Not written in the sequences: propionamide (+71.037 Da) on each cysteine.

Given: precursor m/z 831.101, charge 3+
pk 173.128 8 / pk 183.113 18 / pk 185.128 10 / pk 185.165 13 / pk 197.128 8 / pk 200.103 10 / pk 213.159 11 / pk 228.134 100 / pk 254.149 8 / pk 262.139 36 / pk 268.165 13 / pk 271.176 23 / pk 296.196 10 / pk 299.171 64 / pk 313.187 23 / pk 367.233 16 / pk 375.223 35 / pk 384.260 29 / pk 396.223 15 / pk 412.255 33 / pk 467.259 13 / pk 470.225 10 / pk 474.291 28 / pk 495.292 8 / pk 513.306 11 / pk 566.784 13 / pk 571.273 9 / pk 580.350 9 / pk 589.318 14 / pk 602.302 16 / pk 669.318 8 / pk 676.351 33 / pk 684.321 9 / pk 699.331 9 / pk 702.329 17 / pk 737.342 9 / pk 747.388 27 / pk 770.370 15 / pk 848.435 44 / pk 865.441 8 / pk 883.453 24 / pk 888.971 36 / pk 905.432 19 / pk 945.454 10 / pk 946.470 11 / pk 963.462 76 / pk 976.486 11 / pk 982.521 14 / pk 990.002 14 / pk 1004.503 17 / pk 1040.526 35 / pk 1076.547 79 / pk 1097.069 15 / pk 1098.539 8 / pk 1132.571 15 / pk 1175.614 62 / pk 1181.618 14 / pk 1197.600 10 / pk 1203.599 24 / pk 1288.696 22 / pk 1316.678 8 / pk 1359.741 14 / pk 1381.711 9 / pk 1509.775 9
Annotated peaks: -
Leading candidate: none found

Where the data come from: The sample was sourced from Homo sapiens. The sample: material: cerebral thrombus; clinical group: acute ischemic stroke with large vessel occlusion; treatment: mechanical thrombectomy; extract: gel portion 130-40 kDa, in-gel tryptic digest. Digestion protease: trypsin. The spectra come from Q Exactive, and fragmentation was by HCD.